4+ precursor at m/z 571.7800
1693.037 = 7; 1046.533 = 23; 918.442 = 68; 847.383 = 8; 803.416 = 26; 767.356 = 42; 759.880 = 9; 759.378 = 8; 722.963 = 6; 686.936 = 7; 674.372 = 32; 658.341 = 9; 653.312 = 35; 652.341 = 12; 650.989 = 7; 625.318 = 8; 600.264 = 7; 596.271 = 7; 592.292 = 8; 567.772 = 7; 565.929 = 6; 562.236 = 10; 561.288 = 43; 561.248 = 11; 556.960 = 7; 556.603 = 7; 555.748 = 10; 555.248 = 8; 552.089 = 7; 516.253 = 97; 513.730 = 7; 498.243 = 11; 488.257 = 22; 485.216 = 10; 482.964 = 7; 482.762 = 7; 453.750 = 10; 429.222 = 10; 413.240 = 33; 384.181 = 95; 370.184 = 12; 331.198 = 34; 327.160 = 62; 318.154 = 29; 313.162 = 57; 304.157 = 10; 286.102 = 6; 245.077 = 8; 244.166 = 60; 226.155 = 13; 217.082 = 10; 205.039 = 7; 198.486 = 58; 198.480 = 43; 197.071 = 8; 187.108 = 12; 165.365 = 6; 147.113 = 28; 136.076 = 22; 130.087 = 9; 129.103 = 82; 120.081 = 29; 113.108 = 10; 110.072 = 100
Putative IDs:
1) [Acetyl]-RGGSGSHNWGTVKDELTESPK [99%]
Modified residues: acetylation on the N-terminus; Molecular formula: C96H150N30O35; Mass error: +1.3 ppm; Matched intensity: 41%; Organism: Homo sapiens; Neutral mass: 2283.091 Da; Order not fixed by the main ion series: R1-G3, S4-W9, G10-V12, T17-E18
Explained peaks: 147.11 y(1); 244.17 y(2); 331.20 y(3); 561.29 y(5); 674.37 y(6); 803.42 y(7); 918.44 y(8); 1046.53 y(9); 652.34 y(12)++; 313.16 b(3); 129.10 y(1)-H2O; 130.09 y(1)-NH3; 226.16 y(2)-H2O; 561.25 b(11)-H2O++; 110.07 imm H

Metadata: This one is from Homo sapiens. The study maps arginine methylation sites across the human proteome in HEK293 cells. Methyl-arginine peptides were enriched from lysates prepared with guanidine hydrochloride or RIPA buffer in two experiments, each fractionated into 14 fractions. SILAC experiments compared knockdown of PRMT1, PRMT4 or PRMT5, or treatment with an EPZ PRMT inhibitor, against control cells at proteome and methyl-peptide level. The sample: strain: HEK293; material: cells; fraction: 09. Digest: trypsin. The fragmentation method was HCD.